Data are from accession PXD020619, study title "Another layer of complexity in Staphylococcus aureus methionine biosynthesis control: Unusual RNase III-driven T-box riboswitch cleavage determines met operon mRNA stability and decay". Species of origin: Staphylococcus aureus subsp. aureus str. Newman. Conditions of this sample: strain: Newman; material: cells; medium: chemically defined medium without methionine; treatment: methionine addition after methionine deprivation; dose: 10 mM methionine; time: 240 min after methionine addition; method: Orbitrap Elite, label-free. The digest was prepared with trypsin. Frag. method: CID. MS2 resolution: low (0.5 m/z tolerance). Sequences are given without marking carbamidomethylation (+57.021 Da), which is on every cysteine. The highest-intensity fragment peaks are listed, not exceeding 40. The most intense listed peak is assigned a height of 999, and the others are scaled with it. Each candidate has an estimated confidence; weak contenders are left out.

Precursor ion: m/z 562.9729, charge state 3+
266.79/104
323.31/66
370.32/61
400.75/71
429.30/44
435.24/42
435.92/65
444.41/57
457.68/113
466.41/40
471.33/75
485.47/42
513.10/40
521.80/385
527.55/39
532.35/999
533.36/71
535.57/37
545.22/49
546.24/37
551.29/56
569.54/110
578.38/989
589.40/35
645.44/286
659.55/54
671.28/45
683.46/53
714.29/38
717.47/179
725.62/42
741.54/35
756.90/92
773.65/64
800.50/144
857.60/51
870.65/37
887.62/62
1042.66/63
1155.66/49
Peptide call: IRDFIIIEAYMFR - 0.55 / IRDFIIEIAYMFR - 0.35
These differ by one swap of neighbours.
Neutral mass: 1685.897 Da
Ions assigned under the best match:
b4(2+): 266.79
b5(2+): 323.31
y3-H2O: 435.24
y8(2+): 521.80
b4: 532.35
b4 iso1: 533.36
y9-H2O(2+): 569.54
y9(2+): 578.38
b5: 645.44
b11(2+): 683.46
b12(2+): 756.90
y8: 1042.66
y9: 1155.66